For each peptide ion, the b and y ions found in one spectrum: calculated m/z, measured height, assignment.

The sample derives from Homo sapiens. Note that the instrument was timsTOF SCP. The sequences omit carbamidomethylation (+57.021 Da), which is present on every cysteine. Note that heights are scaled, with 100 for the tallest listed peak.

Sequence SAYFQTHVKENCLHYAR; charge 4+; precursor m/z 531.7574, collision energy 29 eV
595.790 / 100 "y9²⁺"
819.393 / 79 "y6"
410.200 / 68 "y6²⁺"
467.222 / 59 "y7²⁺"
322.140 / 58 "b3"
546.278 / 58 "y4"
409.219 / 53 "y3"
713.854 / 52 "y11²⁺"
1191.579 / 50 "b10"
764.378 / 47 "y12²⁺"
1190.573 / 38 "y9"
596.293 / 35 "b10²⁺"
659.362 / 34 "y5"
531.743 / 32 "y8²⁺"
933.436 / 32 "y7"
1018.992 / 21 "y16²⁺"

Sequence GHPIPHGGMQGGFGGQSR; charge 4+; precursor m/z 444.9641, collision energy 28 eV
504.252 / 100 "y5"
447.231 / 97 "y4"
377.193 / 56 "b8²⁺"
292.140 / 51 "b3"
502.277 / 48 "b5"
320.172 / 43 "b6²⁺"
442.713 / 43 "b9²⁺"
262.151 / 43 "y2"
447.215 / 41 "y9²⁺"
195.088 / 38 "b2"
884.420 / 28 "b9"
535.253 / 27 "b11²⁺"
694.320 / 25 "b15²⁺"
651.321 / 22 "y6"
405.224 / 17 "b4"

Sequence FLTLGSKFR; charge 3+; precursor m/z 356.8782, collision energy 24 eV
537.314 / 100 "y4"
322.187 / 86 "y2"
594.336 / 81 "y5"
297.672 / 64 "y5²⁺"
404.737 / 54 "y7²⁺"
450.282 / 31 "y3"
707.420 / 31 "y6"
532.313 / 16 "b5"
808.468 / 8 "y7"

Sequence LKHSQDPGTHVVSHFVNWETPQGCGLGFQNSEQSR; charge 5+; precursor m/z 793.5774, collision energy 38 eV
606.284 / 100 "y5"
832.876 / 77 "y15²⁺"
390.210 / 73 "y3"
835.924 / 70 "b15²⁺"
885.458 / 62 "b16²⁺"
583.283 / 59 "y10²⁺"
709.363 / 59 "b6"
242.186 / 58 "b2"
806.416 / 58 "b7"
519.252 / 55 "y4"
466.277 / 50 "b4"
995.454 / 48 "y8"
1052.476 / 39 "y9"
720.327 / 38 "y6"
784.350 / 32 "y14²⁺"
964.485 / 22 "b9"
720.320 / 20 "y13²⁺"
848.386 / 10 "y7"

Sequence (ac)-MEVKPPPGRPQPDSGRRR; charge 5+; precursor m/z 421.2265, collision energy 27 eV
534.786 / 100 "y9²⁺"
738.401 / 91 "y13²⁺"
678.858 / 68 "b12²⁺"
627.317 / 60 "b5"
689.874 / 59 "y12²⁺"
316.191 / 58 "y5²⁺"
530.264 / 45 "b4"
724.370 / 44 "b6"
631.375 / 43 "y5"
641.348 / 43 "y11²⁺"
331.220 / 42 "y2"
612.837 / 41 "y10²⁺"
303.101 / 38 "b2"
630.332 / 36 "b11²⁺"
422.231 / 31 "y7²⁺"
402.169 / 21 "b3"
843.454 / 12 "y7"

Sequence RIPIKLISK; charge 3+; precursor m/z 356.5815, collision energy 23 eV
460.313 / 100 "y4"
480.329 / 90 "b4"
294.708 / 79 "y5²⁺"
399.776 / 69 "y7²⁺"
361.258 / 60 "b6²⁺"
608.424 / 59 "b5"
367.245 / 57 "b3"
270.192 / 49 "b2"
234.145 / 44 "y2"
347.229 / 42 "y3"
351.250 / 40 "y6²⁺"
588.408 / 37 "y5"
461.316 / 31 "b8²⁺"
798.545 / 14 "y7"
701.492 / 8 "y6"

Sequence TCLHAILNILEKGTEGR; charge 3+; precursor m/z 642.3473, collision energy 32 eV
462.242 / 100 "b8²⁺"
583.266 / 67 "b5"
405.221 / 61 "b7²⁺"
647.347 / 60 "y6"
732.406 / 59 "b13²⁺"
519.252 / 56 "y5"
776.390 / 56 "y7"
707.407 / 55 "y13²⁺"
639.847 / 51 "b11²⁺"
445.241 / 47 "y8²⁺"
501.783 / 45 "y9²⁺"
923.477 / 45 "b8"
348.679 / 41 "b6²⁺"
324.177 / 38 "y6²⁺"
696.350 / 37 "b6"
775.936 / 36 "y14²⁺"
615.346 / 33 "y11²⁺"
671.888 / 32 "y12²⁺"
1036.561 / 32 "b9"
1278.688 / 28 "b11"
375.170 / 26 "b3"
889.474 / 26 "y8"
1002.558 / 23 "y9"
912.493 / 22 "y16²⁺"
232.140 / 20 "y2"
512.229 / 15 "b4"
1149.645 / 15 "b10"
462.231 / 14 "y4"
809.434 / 12 "b7"
262.086 / 11 "b2"
361.183 / 6 "y3"